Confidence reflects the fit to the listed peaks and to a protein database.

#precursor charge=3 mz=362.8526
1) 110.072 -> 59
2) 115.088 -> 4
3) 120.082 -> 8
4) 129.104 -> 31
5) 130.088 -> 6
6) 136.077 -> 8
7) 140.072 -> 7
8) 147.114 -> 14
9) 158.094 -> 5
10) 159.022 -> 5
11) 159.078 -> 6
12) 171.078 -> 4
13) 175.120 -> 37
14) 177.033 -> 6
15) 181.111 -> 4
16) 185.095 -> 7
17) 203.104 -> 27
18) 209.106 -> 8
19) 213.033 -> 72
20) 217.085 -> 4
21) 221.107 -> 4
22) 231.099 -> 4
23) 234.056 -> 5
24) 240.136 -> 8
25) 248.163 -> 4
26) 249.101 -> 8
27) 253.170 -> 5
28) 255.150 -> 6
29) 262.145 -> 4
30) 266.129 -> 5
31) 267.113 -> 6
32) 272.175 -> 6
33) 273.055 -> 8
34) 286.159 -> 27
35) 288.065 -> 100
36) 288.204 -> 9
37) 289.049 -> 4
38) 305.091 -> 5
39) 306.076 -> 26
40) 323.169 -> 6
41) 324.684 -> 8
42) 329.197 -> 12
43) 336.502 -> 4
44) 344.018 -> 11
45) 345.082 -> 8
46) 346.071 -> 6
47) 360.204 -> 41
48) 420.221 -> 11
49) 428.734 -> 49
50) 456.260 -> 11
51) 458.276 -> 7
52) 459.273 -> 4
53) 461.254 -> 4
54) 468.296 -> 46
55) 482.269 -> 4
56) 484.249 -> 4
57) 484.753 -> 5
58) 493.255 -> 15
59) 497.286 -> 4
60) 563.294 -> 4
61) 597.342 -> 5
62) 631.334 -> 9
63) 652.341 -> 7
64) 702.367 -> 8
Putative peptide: TEHAYRPGR (prob. 0.99)
Mods: none | Theoretical neutral mass: 1085.5366 Da | Precursor error: -0.6 ppm | Share of listed intensity explained: 38% | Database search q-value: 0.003 | Protein match: Epidermal growth factor-like protein 7 (EGFL7, Q9UHF1) | Protein positions: 20-28 | Taxon: Homo sapiens | Order not shown by the fragments: Y5-R6, P7-G8
Assignments: 110.072: imm. H, 428.734: y7++, 360.204: y6++, 175.120: y1, 203.104: a2, 286.159: y7+++, 493.255: y8++, 329.197: y3, 420.221: y7-NH3++, 631.334: y5-NH3, 324.684: y5++, 702.367: y6-NH3, 136.077: imm. Y, 158.094: y1-NH3, 484.753: y8-H2O++ M+1, 484.249: y8-H2O++, 231.099: b2

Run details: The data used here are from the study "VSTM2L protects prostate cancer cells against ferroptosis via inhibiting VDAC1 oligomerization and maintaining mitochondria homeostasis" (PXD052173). Sample: Homo sapiens. Sample details: strain: LNCaP; material: cells; health: prostate cancer; genotype: overexpression of 3xFlag-VSTM2L; treatment: anti-Flag pull-down of VSTM2L; extract: anti-Flag immunoprecipitate, gel bands. Peptides were generated by digestion with trypsin. The fragmentation method was HCD, and the measurements were made on Q Exactive HF.